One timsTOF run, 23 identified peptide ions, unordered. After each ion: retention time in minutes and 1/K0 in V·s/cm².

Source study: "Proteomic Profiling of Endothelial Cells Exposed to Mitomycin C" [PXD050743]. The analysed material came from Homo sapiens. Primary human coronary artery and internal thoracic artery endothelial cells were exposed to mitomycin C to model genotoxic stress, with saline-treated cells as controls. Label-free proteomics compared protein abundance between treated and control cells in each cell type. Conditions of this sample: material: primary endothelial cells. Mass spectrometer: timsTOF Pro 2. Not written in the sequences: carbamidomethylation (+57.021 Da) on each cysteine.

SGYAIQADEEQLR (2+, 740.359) RT 21.8 min; 1/K0 = 1.046
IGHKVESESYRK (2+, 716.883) RT 5.8 min; 1/K0 = 1.000
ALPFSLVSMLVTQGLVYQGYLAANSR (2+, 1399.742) RT 64.2 min; 1/K0 = 1.440
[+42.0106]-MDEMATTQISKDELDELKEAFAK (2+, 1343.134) RT 57.3 min; 1/K0 = 1.424
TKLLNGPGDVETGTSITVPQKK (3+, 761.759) RT 25.6 min; 1/K0 = 1.047
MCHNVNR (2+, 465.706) RT 5.2 min; 1/K0 = 0.805
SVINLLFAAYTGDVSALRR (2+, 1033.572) RT 61.4 min; 1/K0 = 1.314
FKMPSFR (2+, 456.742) RT 27.6 min; 1/K0 = 0.805
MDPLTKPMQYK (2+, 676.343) RT 20.4 min; 1/K0 = 0.986
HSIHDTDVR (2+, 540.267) RT 6.2 min; 1/K0 = 0.891
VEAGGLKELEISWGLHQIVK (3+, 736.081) RT 51.0 min; 1/K0 = 0.994
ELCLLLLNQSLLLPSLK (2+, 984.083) RT 63.1 min; 1/K0 = 1.261
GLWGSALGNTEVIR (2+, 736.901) RT 44.5 min; 1/K0 = 1.006
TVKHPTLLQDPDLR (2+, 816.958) RT 21.4 min; 1/K0 = 1.075
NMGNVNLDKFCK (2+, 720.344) RT 22.3 min; 1/K0 = 1.019
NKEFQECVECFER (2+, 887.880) RT 22.9 min; 1/K0 = 1.084
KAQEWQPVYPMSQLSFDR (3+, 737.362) RT 46.5 min; 1/K0 = 0.870
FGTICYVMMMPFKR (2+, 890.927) RT 54.3 min; 1/K0 = 1.159
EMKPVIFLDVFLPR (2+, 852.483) RT 61.7 min; 1/K0 = 1.119
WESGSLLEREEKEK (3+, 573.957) RT 17.3 min; 1/K0 = 0.837
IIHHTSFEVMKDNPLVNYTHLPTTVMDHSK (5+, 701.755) RT 43.6 min; 1/K0 = 0.965
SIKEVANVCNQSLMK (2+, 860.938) RT 22.0 min; 1/K0 = 1.110
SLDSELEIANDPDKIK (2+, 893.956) RT 31.1 min; 1/K0 = 1.169